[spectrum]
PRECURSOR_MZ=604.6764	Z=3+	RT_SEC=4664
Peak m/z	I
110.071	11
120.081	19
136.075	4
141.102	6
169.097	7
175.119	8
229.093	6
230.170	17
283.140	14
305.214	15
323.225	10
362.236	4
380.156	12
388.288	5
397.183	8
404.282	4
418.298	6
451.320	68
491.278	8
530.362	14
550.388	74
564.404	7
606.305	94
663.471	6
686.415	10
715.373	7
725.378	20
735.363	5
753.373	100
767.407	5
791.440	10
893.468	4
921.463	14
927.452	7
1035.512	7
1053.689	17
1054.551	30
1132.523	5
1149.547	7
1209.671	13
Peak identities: y1 +K[+304.2071] (451.320), y2 +V (550.388), y3 +I (663.471), b1 +[+304.2071]-G (362.236), b2 +E (491.278), b3 +D (606.305), b4 +F (753.373), b6 +PA (921.463), b7 +N (1035.512), b8 +N (1149.547), b4-H2O (735.363), b8-NH3 (1132.523), a4 (725.378), a6 (893.468), int. PA-CO (141.102), int. PA (169.097), int. NN (229.093), int. PAN (283.140), int. PANN (397.183), immonium F (120.081), intact tag (305.214)
Putative IDs:
1) [+304.2071]-GEDFPANNIVK[+304.2071]: almost certain, 99%
Elemental formula: C69[13C]14H132N16[15N]4O24; Mass error: -0.0 ppm; Intensity explained: 71%; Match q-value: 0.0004; Source protein: Translocon-associated protein subunit alpha (Ssr1, Q9CY50); Measured neutral mass: 1811.007 Da; Residues the ladder does not order: P5-A6

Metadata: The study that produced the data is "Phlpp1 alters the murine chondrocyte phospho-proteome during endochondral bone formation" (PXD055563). Organism of origin: Mus musculus. Enzymatic digestion was performed using trypsin. The peptides were measured on Orbitrap Fusion Lumos.